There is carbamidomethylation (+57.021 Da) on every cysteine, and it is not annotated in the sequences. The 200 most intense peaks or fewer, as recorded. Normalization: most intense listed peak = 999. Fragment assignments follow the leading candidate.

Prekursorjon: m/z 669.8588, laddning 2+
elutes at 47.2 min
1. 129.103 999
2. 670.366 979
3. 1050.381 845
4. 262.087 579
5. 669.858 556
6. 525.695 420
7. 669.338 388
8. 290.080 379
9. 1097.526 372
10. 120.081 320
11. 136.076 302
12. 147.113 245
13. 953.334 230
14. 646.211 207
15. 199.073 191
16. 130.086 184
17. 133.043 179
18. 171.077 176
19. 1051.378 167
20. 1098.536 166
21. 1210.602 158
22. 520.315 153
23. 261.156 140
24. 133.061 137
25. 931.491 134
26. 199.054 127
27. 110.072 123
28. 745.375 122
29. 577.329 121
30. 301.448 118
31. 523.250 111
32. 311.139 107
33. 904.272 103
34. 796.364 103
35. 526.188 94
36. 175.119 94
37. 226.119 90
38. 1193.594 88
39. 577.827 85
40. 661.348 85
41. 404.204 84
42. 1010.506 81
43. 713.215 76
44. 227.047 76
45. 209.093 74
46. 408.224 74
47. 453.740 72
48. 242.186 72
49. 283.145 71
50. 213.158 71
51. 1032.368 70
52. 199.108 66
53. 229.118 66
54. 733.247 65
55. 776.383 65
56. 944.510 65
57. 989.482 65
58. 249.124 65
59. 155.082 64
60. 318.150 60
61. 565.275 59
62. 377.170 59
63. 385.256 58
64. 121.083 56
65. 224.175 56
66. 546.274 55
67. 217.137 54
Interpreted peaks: y1-H2O 129.103 | p^2 669.858 | y9 1097.526 | imm. F 120.081 | y1 147.113 | y1-NH3 130.086 | imm. C(cam) 133.043 | y9 M+1 1098.536 | y10 1210.602 | y2 261.156 | b8 931.491 | y4 523.250 | y6 796.364 | y10-NH3 1193.594 | p-NH3^2 661.348 | y8 1010.506 | y3 408.224 | b2 242.186 | imm. F M+1 121.083 | b2-H2O 224.175
Candidate: KLSTLCIDFNK
Confidence: 0.99
Modified residues: only the fixed ones | Formula: C59H99N15O18S | Mass error: +1.3 ppm | Share of listed intensity explained: 35% | Cleavages seen: 8 of 10 | Measured neutral mass: 1337.703 Da | Order taken from the database: T4-L5, C6-I7

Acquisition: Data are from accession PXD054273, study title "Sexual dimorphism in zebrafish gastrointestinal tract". Source organism: Danio rerio. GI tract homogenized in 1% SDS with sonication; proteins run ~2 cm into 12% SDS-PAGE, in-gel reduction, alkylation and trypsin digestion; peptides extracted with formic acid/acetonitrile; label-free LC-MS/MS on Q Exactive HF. Sample conditions: material: gastrointestinal tract. Enzyme: trypsin. MS/MS on Q Exactive HF, fragmentation by HCD.